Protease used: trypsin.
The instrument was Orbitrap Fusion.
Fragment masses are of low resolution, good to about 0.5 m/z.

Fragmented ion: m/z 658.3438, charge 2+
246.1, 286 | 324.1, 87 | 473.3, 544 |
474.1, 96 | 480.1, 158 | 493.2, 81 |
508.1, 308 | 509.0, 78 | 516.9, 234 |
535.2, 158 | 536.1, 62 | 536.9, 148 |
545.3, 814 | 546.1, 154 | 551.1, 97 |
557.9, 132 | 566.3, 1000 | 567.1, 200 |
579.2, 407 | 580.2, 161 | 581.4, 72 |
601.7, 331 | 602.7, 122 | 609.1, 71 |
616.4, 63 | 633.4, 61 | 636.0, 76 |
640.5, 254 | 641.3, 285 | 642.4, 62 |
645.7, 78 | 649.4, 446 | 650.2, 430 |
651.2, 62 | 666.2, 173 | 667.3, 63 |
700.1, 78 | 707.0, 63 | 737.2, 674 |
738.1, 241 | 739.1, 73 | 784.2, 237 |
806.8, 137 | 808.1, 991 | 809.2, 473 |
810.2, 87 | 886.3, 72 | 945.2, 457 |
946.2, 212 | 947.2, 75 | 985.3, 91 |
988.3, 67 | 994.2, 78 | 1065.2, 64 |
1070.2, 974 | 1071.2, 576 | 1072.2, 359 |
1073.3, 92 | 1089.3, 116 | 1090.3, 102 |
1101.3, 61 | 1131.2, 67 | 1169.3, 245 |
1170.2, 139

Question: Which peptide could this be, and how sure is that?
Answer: LAWHAAGTFDVK
Posterior probability: 99%

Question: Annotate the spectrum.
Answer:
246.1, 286 y2 | 324.1, 87 ? | 473.3, 544 y9++ |
474.1, 96 ? | 480.1, 158 a4 | 493.2, 81 ? |
508.1, 308 y4 or b4 | 509.0, 78 ? | 516.9, 234 ? |
535.2, 158 ? | 536.1, 62 ? | 536.9, 148 ? |
545.3, 814 ? | 546.1, 154 ? | 551.1, 97 a5 |
557.9, 132 ? | 566.3, 1000 y10++ | 567.1, 200 ? |
579.2, 407 b5 | 580.2, 161 b5 isotope | 581.4, 72 ? |
601.7, 331 y11++ | 602.7, 122 ? | 609.1, 71 y5 |
616.4, 63 ? | 633.4, 61 ? | 636.0, 76 ? |
640.5, 254 ? | 641.3, 285 ? | 642.4, 62 ? |
645.7, 78 ? | 649.4, 446 parent-H2O++ | 650.2, 430 ? |
651.2, 62 ? | 666.2, 173 y6 | 667.3, 63 y6 isotope |
700.1, 78 ? | 707.0, 63 b7 | 737.2, 674 y7 |
738.1, 241 y7 isotope | 739.1, 73 ? | 784.2, 237 ? |
806.8, 137 ? | 808.1, 991 y8 | 809.2, 473 y8 isotope |
810.2, 87 ? | 886.3, 72 ? | 945.2, 457 y9 |
946.2, 212 y9 isotope | 947.2, 75 ? | 985.3, 91 ? |
988.3, 67 ? | 994.2, 78 ? | 1065.2, 64 ? |
1070.2, 974 b10 | 1071.2, 576 b10 isotope | 1072.2, 359 ? |
1073.3, 92 ? | 1089.3, 116 ? | 1090.3, 102 ? |
1101.3, 61 ? | 1131.2, 67 y10 | 1169.3, 245 b11 |
1170.2, 139 b11 isotope

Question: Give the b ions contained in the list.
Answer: b5, b7, b10 and b11.

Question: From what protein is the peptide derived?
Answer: L-ascorbate peroxidase (KP509_19G017000, A0A8T2SJ31), residues 39 to 50.

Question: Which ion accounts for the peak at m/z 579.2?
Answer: That's b5 at m/z 579.2, in other words the first 5 residues (LAWHA), charge 1+.